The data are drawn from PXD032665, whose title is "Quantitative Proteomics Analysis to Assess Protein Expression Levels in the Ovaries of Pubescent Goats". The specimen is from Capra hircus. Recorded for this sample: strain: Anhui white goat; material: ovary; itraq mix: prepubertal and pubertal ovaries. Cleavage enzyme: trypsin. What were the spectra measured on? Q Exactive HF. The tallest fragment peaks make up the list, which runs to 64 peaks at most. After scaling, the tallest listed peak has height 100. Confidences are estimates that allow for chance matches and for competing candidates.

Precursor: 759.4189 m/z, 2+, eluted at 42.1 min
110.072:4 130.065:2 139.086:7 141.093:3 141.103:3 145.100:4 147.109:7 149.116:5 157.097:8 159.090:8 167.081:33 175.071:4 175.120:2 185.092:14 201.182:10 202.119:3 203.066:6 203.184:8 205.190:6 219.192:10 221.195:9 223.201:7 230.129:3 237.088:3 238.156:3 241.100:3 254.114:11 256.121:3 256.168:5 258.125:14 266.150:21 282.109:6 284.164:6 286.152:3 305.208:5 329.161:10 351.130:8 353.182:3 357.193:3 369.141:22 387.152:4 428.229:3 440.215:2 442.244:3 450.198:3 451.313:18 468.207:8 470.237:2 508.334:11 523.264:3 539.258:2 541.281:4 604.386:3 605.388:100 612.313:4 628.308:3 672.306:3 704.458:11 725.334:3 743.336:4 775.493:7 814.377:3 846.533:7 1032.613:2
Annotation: 157.097 (SP-CO internal), 159.090 (W immonium), 167.081 (SP-H2O internal), 175.071 (a2), 185.092 (SP internal), 203.066 (b2), 230.129 (WA-CO internal), 258.125 (WA internal), 282.109 (b3-H2O), 286.152 (VW internal), 329.161 (WAA internal), 357.193 (VWA internal), 369.141 (b4-H2O), 387.152 (b4), 428.229 (VWAA internal), 451.313 (y1), 468.207 (b5-H2O), 470.237 (PSVW internal), 508.334 (y2), 605.388 (y3), 612.313 (PSVWAA internal), 672.306 (b6), 704.458 (y4), 725.334 (b7-H2O), 743.336 (b7), 775.493 (y5), 814.377 (b8), 846.533 (y6), 1032.613 (y7)
Putative peptide: DSPSVWAAVPGK(itraq8) [99%]
Modifications: an iTRAQ 8-plex tag on K12
Elemental formula: C62[13C]7H108N17[15N]O20
Calculated mass: 1516.8192 Da
Measured neutral mass: 1516.823 Da
Order taken from the database: D1-S2, P3-S4